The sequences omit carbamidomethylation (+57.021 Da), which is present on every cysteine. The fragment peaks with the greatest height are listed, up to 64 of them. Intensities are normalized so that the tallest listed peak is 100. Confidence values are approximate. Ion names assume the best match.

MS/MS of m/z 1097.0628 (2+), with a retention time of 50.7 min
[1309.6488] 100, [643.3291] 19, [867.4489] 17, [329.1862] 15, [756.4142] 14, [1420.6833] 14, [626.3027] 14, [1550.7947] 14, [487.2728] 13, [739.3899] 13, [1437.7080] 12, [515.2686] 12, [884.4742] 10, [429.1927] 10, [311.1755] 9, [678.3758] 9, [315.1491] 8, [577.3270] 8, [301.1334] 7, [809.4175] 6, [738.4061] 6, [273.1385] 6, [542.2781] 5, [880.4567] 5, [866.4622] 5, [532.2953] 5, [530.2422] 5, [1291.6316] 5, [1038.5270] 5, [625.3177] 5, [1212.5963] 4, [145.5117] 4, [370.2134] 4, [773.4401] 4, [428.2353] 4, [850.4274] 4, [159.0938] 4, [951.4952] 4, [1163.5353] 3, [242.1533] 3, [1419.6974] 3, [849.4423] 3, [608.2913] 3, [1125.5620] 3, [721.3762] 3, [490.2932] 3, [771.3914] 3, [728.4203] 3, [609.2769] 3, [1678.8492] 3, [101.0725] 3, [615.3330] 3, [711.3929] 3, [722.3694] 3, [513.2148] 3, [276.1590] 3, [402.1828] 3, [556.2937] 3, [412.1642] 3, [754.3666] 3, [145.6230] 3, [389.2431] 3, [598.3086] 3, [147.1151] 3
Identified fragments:
y1 147.1151
y2 276.1590
y3 389.2431
y4 490.2932
y5 577.3270
y6 678.3758
y7 809.4175
y8 880.4567
y9 951.4952
y10 1038.5270
y11 1125.5620
y12 1212.5963
y13 1309.6488
y14 1437.7080
y15 1550.7947
y16 1678.8492
b3 329.1862
b4 515.2686
b5 643.3291
b6 756.4142
b7 884.4742
y13-H2O 1291.6316
y14-H2O 1419.6974
y14-NH3 1420.6833
b3-H2O 311.1755
b5-H2O 625.3177
b5-NH3 626.3027
b6-H2O 738.4061
b6-NH3 739.3899
b7-H2O 866.4622
b7-NH3 867.4489
a4 487.2728
a5 615.3330
a6 728.4203
internal QL 242.1533
internal NW-CO 273.1385
internal NW 301.1334
internal WQ 315.1491
internal QLQ 370.2134
internal TNW 402.1828
internal WQL 428.2353
internal NWQ 429.1927
internal TNWQ 530.2422
internal NWQL 542.2781
internal WQLQ 556.2937
Imm-Q 101.0725
Imm-W 159.0938
Leading candidate: LTNWQLQPSSSAAMTSTLEK
Probability: 99%
Modifications: none | Calculated mass: 2192.0783 Da | Explained intensity: 88% | Cleavages seen: 17 of 19

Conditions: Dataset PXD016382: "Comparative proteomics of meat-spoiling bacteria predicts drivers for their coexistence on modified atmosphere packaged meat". The sample: material: bacterial cells; medium: meat simulation medium; time: exponential growth phase. Protease used: trypsin. Tandem mass spectra were obtained on Q Exactive HF-X by means of HCD fragmentation.